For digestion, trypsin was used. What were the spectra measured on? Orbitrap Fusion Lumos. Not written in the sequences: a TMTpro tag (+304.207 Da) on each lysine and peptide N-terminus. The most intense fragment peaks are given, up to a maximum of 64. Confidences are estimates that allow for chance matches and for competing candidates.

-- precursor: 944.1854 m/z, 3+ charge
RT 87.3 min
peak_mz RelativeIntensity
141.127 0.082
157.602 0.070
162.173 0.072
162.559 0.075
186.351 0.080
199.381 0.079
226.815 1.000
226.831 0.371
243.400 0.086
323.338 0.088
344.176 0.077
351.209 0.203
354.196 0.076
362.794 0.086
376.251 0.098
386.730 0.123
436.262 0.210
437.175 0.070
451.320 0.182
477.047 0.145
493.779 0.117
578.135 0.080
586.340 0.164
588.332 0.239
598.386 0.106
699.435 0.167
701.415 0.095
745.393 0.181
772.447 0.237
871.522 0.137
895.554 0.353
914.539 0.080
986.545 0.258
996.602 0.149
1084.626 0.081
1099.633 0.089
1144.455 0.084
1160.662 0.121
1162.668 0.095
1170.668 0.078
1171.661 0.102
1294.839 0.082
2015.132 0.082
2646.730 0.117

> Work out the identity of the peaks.
451.320 [y1 +K], 598.386 [y2 +F], 699.435 [y3 +T], 895.554 [y5 +PV], 996.602 [y6 +T], 376.251 [b1 +A], 588.332 [b3 +PD], 701.415 [b4 +L], 772.447 [b5 +A], 871.522 [b6 +V], 986.545 [b7 +D], 1099.633 [b8 +I], 1170.668 [b9 +A]

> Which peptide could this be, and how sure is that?
APDLAVDIAEGDTVYTPVTFK
Assignment confidence: near certain, 99%

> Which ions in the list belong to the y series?
y1, y2, y3, y5 and y6.